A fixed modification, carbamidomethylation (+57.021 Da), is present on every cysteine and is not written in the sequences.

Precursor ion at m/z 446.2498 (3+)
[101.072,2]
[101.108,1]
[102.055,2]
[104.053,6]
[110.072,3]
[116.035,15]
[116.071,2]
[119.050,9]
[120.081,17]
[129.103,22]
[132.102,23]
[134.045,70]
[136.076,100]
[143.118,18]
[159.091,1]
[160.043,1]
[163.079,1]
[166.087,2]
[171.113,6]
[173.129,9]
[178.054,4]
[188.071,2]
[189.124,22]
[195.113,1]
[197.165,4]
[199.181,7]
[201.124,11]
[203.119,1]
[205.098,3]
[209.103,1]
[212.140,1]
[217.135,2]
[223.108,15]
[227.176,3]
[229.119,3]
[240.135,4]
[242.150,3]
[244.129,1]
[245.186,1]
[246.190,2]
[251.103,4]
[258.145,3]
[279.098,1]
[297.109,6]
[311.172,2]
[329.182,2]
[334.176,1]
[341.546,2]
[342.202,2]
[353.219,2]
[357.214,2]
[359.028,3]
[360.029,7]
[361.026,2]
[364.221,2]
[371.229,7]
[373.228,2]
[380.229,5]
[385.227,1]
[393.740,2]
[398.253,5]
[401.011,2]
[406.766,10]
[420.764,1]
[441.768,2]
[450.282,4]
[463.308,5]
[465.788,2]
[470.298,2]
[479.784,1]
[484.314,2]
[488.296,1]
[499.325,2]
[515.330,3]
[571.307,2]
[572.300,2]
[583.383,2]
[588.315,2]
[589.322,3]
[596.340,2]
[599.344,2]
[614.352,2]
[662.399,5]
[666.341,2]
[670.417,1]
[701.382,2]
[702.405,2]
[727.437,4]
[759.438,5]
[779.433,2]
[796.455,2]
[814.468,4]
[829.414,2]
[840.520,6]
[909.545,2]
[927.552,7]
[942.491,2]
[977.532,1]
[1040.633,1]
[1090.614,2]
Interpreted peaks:
- 134.045: y1 +D
- 297.109: y2 +Y
- 258.145: b2 +KE
- 371.229: b3 +I
- 499.325: b4 +K
- 614.352: b5 +D
- 727.437: b6 +L
- 364.221: b6++
- 840.520: b7 +L
- 420.764: b7++
- 1040.633: b9 +IS
- 116.035: y1-H2O
- 279.098: y2-H2O
- 240.135: b2-H2O
- 353.219: b3-H2O
- 596.340: b5-H2O
- 101.108: a1
- 173.129: int IS-CO
- 199.181: int LL-CO
- 201.124: int IS
- 223.108: int SY-CO
- 227.176: int LL
- 229.119: int DL
- 244.129: int KD
- 251.103: int SY
- 342.202: int DLL
- 357.214: int IKD
- 470.298: int IKDL
- 102.055: imm. E
- 136.076: imm. Y
Suggested sequence: KEIKDLLISYD
Reliability: 95%
Chemical formula: C61H101N13O20 | Theoretical neutral mass: 1335.7286 Da | Mass error: -0.8 ppm | Intensity explained: 51% | Bond coverage: 8 of 10 | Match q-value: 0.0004 | Neutral mass: 1335.728 Da

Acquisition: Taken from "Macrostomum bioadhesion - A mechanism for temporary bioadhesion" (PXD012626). Organism(s): Macrostomum lignano. Sample conditions: strain: DV1; material: tail tissue; extract: deglycosylated. Proteins were subjected to digestion with Lys-N. The instrument in this experiment was Q Exactive; ions were fragmented by HCD.